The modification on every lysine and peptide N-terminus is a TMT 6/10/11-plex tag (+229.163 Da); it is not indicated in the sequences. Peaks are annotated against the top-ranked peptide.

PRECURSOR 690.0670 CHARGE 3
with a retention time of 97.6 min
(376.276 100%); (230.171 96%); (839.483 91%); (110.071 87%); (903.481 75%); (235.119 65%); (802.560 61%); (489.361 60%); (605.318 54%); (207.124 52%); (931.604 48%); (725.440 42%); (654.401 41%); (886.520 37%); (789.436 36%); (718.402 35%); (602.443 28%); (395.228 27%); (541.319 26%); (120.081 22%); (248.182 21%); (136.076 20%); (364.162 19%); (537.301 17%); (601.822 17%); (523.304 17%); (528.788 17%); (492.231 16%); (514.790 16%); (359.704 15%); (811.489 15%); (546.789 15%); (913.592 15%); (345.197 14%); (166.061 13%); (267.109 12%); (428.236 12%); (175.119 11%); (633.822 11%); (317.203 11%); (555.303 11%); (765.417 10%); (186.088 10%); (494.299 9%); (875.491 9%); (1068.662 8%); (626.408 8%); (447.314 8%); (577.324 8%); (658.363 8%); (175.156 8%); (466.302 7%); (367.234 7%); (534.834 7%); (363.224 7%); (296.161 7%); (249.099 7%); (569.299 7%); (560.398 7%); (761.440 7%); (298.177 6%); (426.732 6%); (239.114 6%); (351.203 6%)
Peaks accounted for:
376.276: y1 +K
489.361: y2 +L
602.443: y3 +L
802.560: y5 +LS
931.604: y6 +E
466.302: y6²⁺
1068.662: y7 +H
534.834: y7²⁺
345.197: b1 +D
492.231: b2 +M[Oxidation]
605.318: b3 +L
718.402: b4 +L
789.436: b5 +A
903.481: b6 +N
569.299: b8²⁺ +PH
633.822: b9²⁺ +E
913.592: y6-H2O
428.236: b2-CH4SO
541.319: b3-CH4SO
654.401: b4-CH4SO
725.440: b5-CH4SO
839.483: b6-CH4SO
317.203: a1
577.324: a3
761.440: a5
875.491: a6
186.088: AN internal
207.124: PH-CO internal
235.119: PH internal
239.114: HE-CO internal
249.099: HE-H2O internal
267.109: HE internal
364.162: PHE internal
110.071: immonium H
230.171: tag ion
Putative IDs:
1. DM[Oxidation]LLANPHELSLLK [99%]
Bonds covered: 12 of 13
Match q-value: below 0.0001
Taxon: Homo sapiens
Order not fixed by the main ion series: L10-S11

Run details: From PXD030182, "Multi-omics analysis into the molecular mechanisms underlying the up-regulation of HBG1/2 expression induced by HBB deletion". The sample was sourced from Homo sapiens. Conditions of this sample: strain: HUDEP2; material: cells; mixed conditions: wild type and HBB knockout. Digestion protease: trypsin. Spectra were recorded on LTQ Orbitrap using HCD fragmentation.